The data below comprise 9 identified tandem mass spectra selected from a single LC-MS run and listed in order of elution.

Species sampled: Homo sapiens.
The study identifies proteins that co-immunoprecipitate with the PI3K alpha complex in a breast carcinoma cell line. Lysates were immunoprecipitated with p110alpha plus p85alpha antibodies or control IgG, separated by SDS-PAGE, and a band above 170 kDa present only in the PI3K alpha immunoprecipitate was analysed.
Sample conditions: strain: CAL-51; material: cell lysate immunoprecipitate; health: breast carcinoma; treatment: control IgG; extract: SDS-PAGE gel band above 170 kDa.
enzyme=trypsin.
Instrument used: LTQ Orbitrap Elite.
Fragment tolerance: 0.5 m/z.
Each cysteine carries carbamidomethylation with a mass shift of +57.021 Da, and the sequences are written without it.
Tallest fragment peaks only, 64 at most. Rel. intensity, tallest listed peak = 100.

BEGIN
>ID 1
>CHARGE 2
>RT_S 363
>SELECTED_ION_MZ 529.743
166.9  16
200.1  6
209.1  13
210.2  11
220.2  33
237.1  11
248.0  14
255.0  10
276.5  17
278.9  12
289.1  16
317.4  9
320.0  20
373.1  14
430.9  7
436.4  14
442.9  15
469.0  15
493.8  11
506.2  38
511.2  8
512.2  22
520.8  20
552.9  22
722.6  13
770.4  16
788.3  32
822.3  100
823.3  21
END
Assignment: HVTQSGCNR
Confidence in the match: fairly confident, 95%
Alternatives: n/a
Chemical formula: C40H67N17O15S
Calculated monoisotopic mass: 1057.4723 Da
Matched intensity: 42%
Cleavages seen: 3 of 8
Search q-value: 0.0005
Protein match: Zinc finger E-box-binding homeobox 1 (ZEB1, P37275)
Ion assignments: [(289.1, "y2+"), (506.2, "y4+"), (822.3, "y7+"), (237.1, "b2+"), (770.4, "b7+"), (209.1, "a2+"), (520.8, "precursor-H2O++"), (823.3, "y7+ 13C")]

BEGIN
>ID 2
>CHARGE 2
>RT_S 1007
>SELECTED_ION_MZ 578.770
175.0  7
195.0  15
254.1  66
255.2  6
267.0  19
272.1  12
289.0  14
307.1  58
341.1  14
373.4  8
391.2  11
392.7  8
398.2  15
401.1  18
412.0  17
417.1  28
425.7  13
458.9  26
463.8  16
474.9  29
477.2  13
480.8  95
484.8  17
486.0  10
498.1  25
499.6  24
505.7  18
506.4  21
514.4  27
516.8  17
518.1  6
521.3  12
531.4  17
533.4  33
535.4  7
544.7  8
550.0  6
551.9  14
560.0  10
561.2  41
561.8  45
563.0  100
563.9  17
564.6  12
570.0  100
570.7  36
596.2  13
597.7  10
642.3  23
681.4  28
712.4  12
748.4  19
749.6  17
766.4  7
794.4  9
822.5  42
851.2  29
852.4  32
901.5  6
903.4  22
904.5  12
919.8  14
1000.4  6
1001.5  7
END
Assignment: RPHECGICK
Confidence in the match: fairly confident, 95%
Alternatives: n/a
Chemical formula: C46H77N17O14S2
Calculated monoisotopic mass: 1155.5277 Da
Matched intensity: 24%
Cleavages seen: 5 of 8
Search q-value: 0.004
Protein match: Zinc finger E-box-binding homeobox 1 (ZEB1, P37275)
Ion assignments: [(307.1, "y2+"), (477.2, "y4+"), (766.4, "y6+"), (903.4, "y7+"), (1000.4, "y8+"), (254.1, "b2+"), (391.2, "b3+"), (289.0, "y2-H2O+"), (570.0, "precursor-H2O++"), (570.7, "precursor-NH3++"), (904.5, "y7+ 13C")]

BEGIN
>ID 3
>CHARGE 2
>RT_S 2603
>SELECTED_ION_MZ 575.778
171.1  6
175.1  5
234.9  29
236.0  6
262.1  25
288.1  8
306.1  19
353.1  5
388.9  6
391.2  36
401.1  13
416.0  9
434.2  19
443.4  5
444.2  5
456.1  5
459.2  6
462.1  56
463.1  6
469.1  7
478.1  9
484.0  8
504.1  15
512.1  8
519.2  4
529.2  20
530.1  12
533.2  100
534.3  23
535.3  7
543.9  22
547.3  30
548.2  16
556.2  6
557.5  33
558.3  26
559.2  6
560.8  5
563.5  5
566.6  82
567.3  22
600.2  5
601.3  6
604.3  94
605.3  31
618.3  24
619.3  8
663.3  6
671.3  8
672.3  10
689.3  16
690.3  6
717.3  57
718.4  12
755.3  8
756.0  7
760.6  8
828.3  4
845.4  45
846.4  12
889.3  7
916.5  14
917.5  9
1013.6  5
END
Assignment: M(ox)SAQLAAAESR
Confidence in the match: confident, 99%
Alternatives: n/a
Chemical formula: C45H79N15O18S
Calculated monoisotopic mass: 1149.5448 Da
Matched intensity: 73%
Cleavages seen: 9 of 10
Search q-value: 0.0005
Protein match: Cortactin-binding protein 2 (CTTNBP2, Q8WZ74)
Ion assignments: [(175.1, "y1+"), (262.1, "y2+"), (391.2, "y3+"), (462.1, "y4+"), (533.2, "y5+"), (604.3, "y6+"), (717.3, "y7+"), (845.4, "y8+"), (916.5, "y9+"), (234.9, "b2+"), (306.1, "b3+"), (434.2, "b4+"), (547.3, "b5+"), (618.3, "b6+"), (689.3, "b7+"), (889.3, "b9+"), (828.3, "y8-NH3+"), (288.1, "b3-H2O+"), (529.2, "b5-H2O+"), (600.2, "b6-H2O+"), (601.3, "b6-NH3+"), (671.3, "b7-H2O+"), (672.3, "b7-NH3+"), (519.2, "a5+"), (566.6, "precursor-H2O++"), (463.1, "y4+ 13C"), (534.3, "y5+ 13C"), (605.3, "y6+ 13C"), (619.3, "b6+ 13C"), (690.3, "b7+ 13C"), (718.4, "y7+ 13C"), (846.4, "y8+ 13C"), (917.5, "y9+ 13C")]

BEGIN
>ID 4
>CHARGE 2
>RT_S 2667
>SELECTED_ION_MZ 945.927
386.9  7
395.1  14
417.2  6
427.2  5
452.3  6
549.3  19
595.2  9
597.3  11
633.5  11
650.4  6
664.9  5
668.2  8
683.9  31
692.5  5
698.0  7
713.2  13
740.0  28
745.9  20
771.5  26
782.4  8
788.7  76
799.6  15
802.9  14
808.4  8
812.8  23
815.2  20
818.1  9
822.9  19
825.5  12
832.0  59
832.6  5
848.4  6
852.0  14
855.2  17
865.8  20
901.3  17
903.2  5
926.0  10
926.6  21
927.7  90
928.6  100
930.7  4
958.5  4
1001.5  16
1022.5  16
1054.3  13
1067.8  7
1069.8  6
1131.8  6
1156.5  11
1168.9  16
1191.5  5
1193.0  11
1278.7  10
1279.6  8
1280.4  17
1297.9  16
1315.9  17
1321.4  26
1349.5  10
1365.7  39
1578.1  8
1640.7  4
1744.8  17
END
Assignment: EVSPLSSHQTTECSNSK
Confidence in the match: confident, 99%
Alternatives: n/a
Chemical formula: C75H123N23O32S
Calculated monoisotopic mass: 1889.8425 Da
Matched intensity: 28%
Cleavages seen: 9 of 16
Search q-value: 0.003
Protein match: Cortactin-binding protein 2 (CTTNBP2, Q8WZ74)
Ion assignments: [(595.2, "y5+"), (825.5, "y7+"), (926.6, "y8+"), (1191.5, "y10+"), (1365.7, "y12+"), (740.0, "y13++"), (788.7, "y14++"), (832.0, "y15++"), (1744.8, "b16+"), (417.2, "y4-H2O+"), (808.4, "y7-NH3+"), (395.1, "b4-H2O+"), (1640.7, "b15-NH3+"), (1278.7, "y11+ or b12-H2O+")]

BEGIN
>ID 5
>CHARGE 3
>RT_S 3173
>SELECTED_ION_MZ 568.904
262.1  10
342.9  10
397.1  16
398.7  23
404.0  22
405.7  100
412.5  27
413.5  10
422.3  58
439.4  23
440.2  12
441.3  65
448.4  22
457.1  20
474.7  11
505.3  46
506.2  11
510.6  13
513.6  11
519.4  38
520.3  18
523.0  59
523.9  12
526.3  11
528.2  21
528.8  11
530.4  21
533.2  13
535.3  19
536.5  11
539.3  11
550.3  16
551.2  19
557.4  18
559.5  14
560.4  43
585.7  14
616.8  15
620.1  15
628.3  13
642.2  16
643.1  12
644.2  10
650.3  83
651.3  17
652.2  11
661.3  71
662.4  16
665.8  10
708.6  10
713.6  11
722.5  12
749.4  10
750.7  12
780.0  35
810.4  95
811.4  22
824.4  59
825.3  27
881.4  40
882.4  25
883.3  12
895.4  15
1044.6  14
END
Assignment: KTENGMYACDLCDK
Confidence in the match: confident, 99%
Alternatives: n/a
Chemical formula: C68H109N19O26S3
Calculated monoisotopic mass: 1703.6953 Da
Matched intensity: 64%
Cleavages seen: 10 of 13
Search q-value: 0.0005
Protein match: Zinc finger E-box-binding homeobox 1 (ZEB1, P37275)
Ion assignments: [(262.1, "y2+"), (422.3, "y3+"), (535.3, "y4+"), (650.3, "y5+"), (810.4, "y6+"), (405.7, "y6++"), (881.4, "y7+"), (441.3, "y7++"), (1044.6, "y8+"), (523.0, "y8++"), (616.8, "y10++"), (530.4, "b5+"), (661.3, "b6+"), (824.4, "b7+"), (895.4, "b8+"), (448.4, "b8++"), (528.2, "b9++"), (585.7, "b10++"), (642.2, "b11++"), (722.5, "b12++"), (780.0, "b13++"), (439.4, "b8-H2O++"), (519.4, "b9-H2O++"), (651.3, "y5+ 13C"), (662.4, "b6+ 13C"), (811.4, "y6+ 13C"), (825.3, "b7+ 13C"), (882.4, "y7+ 13C")]

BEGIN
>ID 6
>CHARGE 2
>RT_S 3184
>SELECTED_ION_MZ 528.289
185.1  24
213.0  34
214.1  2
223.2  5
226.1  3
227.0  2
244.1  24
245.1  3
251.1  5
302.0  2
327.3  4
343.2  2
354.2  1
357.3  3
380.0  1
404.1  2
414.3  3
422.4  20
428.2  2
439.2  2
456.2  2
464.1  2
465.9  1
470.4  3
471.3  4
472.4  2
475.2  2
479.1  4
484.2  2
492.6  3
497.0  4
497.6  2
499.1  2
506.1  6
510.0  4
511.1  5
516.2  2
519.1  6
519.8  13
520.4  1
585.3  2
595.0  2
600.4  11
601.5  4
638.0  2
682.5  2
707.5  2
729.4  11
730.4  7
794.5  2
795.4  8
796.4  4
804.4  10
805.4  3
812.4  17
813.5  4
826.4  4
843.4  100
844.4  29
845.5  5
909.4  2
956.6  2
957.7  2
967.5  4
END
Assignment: VINEENLPK
Confidence in the match: confident, 99%
Alternatives: n/a
Chemical formula: C46H78N12O16
Calculated monoisotopic mass: 1054.5659 Da
Matched intensity: 69%
Cleavages seen: 7 of 8
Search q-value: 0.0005
Protein match: Cortactin-binding protein 2 (CTTNBP2, Q8WZ74)
Ion assignments: [(244.1, "y2+"), (357.3, "y3+"), (471.3, "y4+"), (600.4, "y5+"), (729.4, "y6+"), (843.4, "y7+"), (422.4, "y7++"), (956.6, "y8+"), (213.0, "b2+"), (327.3, "b3+"), (585.3, "b5+"), (812.4, "b7+"), (226.1, "y2-H2O+"), (826.4, "y7-NH3+"), (795.4, "b7-NH3+"), (185.1, "a2+"), (601.5, "y5+ 13C"), (796.4, "b7-NH3+ 13C"), (813.5, "b7+ 13C"), (844.4, "y7+ 13C")]

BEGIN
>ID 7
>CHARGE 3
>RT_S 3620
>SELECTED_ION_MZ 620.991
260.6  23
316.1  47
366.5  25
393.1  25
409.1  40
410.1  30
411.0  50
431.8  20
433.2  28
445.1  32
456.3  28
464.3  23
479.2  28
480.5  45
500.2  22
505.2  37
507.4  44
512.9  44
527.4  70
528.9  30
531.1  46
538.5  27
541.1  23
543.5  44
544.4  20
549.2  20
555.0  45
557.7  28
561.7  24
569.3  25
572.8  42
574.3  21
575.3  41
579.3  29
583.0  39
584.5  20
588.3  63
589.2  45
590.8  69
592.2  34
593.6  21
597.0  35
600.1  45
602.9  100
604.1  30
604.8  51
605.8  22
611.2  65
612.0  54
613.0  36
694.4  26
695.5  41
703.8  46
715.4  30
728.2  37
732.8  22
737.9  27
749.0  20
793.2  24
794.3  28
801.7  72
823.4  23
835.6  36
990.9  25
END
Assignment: TGTLTEDGLDVM(ox)GVVPLK
Confidence in the match: fairly confident, 90%
Alternatives: n/a
Chemical formula: C80H137N19O29S
Calculated monoisotopic mass: 1859.9550 Da
Matched intensity: 14%
Cleavages seen: 3 of 17
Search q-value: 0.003
Protein match: Polyamine-transporting ATPase 13A2 (ATP13A2, Q9NQ11)
Ion assignments: [(555.0, "y5+"), (543.5, "y10++"), (602.9, "b6+"), (694.4, "y13++ or b14-H2O++"), (801.7, "y15++ or b16++"), (604.1, "b6+ 13C")]

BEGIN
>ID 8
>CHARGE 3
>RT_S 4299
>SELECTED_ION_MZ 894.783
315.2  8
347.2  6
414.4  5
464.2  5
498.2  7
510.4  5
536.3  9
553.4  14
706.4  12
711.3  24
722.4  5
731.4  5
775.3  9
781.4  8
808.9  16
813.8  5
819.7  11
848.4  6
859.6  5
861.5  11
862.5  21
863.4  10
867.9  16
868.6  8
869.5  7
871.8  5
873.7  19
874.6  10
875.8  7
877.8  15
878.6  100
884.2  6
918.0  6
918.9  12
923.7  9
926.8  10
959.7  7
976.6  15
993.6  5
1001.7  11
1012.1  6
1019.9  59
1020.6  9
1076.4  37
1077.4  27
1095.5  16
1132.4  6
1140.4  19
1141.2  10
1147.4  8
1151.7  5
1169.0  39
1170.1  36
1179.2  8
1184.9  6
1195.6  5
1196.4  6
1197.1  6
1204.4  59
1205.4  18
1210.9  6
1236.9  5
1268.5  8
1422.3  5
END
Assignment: M(ox)QAGQISVQSSEPSSPEPGKVNIPAK
Confidence in the match: confident, 99%
Alternatives: n/a
Chemical formula: C113H188N32O41S
Calculated monoisotopic mass: 2681.3330 Da
Matched intensity: 35%
Cleavages seen: 12 of 25
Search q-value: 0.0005
Protein match: Zinc finger E-box-binding homeobox 1 (ZEB1, P37275)
Ion assignments: [(315.2, "y3+"), (923.7, "y9+"), (1236.9, "y12+"), (711.3, "y14++"), (775.3, "y15++"), (862.5, "y17++"), (926.8, "y18++"), (1019.9, "y20++"), (1076.4, "y21++"), (1140.4, "y22++"), (1169.0, "y23++"), (1204.4, "y24++"), (347.2, "b3+"), (1184.9, "b23++")]

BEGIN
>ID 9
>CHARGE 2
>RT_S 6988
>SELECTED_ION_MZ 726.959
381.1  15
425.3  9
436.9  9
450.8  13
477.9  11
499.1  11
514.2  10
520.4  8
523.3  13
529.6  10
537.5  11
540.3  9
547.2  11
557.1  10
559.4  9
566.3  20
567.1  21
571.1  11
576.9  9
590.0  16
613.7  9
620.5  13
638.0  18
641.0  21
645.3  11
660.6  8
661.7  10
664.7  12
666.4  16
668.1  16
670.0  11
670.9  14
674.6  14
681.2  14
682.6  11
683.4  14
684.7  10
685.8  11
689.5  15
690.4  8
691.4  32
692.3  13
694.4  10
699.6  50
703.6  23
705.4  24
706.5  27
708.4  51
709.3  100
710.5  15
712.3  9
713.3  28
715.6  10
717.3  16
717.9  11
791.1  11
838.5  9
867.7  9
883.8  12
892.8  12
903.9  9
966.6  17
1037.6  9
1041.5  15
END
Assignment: LETILALLVALQR
Confidence in the match: fairly confident, 90%
Alternatives: n/a
Chemical formula: C67H121N17O18
Calculated monoisotopic mass: 1451.9076 Da
Matched intensity: 9%
Cleavages seen: 3 of 12
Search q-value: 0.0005
Ion assignments: [(699.6, "y6+"), (966.6, "b9+"), (1037.6, "b10+"), (717.9, "precursor-H2O++")]